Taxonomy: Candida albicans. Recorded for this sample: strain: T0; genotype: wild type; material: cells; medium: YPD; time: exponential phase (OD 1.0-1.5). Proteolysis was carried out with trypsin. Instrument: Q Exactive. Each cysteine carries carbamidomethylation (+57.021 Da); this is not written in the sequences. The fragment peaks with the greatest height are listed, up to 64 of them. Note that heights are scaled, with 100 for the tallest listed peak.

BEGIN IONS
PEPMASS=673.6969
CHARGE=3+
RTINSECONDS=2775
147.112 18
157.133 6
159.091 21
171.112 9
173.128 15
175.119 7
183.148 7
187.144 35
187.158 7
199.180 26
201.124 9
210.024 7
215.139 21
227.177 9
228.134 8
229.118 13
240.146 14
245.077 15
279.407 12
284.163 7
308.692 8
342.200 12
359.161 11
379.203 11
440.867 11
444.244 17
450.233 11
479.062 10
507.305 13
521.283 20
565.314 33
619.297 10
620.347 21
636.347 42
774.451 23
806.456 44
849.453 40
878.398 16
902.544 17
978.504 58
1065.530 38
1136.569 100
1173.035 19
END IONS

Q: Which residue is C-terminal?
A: Lysine, symbol K.

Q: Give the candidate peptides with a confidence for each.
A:
1. KVTDKVEAGLETQVAATMK: 99%

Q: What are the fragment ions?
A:
147.112	y1
379.203	y3
450.233	y4
521.283	y5
620.347	y6
849.453	y8
978.504	y9
444.244	b4
636.347	b12^2
359.161	int(ETQ)

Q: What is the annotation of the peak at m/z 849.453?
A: At m/z 849.453: y8, corresponding to the last 8 residues (TQVAATMK), charge 1+.

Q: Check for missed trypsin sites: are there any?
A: Missed after K1 and K5; count 2.